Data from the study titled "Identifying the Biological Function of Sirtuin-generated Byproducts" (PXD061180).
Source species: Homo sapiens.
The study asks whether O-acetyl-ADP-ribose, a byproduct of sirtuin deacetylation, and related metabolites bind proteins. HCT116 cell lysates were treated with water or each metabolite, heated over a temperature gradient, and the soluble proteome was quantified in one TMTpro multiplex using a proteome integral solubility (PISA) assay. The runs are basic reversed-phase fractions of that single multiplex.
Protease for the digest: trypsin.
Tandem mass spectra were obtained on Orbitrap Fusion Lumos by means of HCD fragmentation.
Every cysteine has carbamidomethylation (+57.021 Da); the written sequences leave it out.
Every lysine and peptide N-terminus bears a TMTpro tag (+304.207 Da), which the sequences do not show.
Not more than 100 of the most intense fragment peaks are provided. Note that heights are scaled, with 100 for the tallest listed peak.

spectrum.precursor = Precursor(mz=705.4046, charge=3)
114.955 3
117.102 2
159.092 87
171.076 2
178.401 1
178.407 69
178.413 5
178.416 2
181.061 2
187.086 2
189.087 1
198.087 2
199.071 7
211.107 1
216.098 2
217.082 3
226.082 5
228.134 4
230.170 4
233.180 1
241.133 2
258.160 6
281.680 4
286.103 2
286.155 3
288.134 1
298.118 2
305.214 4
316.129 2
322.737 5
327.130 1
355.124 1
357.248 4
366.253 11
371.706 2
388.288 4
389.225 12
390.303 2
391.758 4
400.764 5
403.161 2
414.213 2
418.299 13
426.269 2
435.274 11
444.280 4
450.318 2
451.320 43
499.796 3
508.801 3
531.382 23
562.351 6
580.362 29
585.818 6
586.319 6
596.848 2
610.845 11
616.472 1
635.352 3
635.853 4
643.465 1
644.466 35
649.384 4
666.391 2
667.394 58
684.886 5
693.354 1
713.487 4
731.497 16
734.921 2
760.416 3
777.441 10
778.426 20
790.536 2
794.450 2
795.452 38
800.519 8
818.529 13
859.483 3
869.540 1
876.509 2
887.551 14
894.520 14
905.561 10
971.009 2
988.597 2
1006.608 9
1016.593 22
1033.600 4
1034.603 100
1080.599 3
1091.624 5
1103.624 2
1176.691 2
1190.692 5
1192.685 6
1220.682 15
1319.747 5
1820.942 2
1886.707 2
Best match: LLLSSSEWVQSEK (confidence 0.99)
Mods: only the fixed ones | Formula: C83[13C]14H158N18[15N]4O29 | Mass error: +0.2 ppm | Explained intensity: 73% | Bond coverage: 12 of 12 | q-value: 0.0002 | Source protein: Malonyl-CoA decarboxylase, mitochondrial (MLYCD, O95822)
Fragment matches:
159.092  imm(W)
189.087  internal-SE-CO
198.087  internal-QS-H2O
199.071  internal-SE-H2O
216.098  internal-QS
217.082  internal-SE
228.134  internal-VQ
258.160  internal-WV-CO
281.680  y2-H2O²⁺
286.155  internal-WV
288.134  internal-EW-CO
298.118  internal-EW-H2O
305.214  tag ion
316.129  internal-EW
389.225  y4-H2O²⁺
390.303  a1
403.161  internal-SEW
414.213  internal-WVQ
418.299  b1
451.320  y1
531.382  b2
562.351  y2-H2O
580.362  y2
616.472  a3
644.466  b3
649.384  y3-H2O
667.394  y3
713.487  b4-H2O
731.497  b4
777.441  y4-H2O
778.426  y4-NH3
790.536  a5
795.452  y4
800.519  b5-H2O
818.529  b5
876.509  y5-H2O
887.551  b6-H2O
894.520  y5
905.561  b6
1006.608  a7
1016.593  b7-H2O
1034.603  b7
1080.599  y6
1192.685  a8
1220.682  b8
1319.747  b9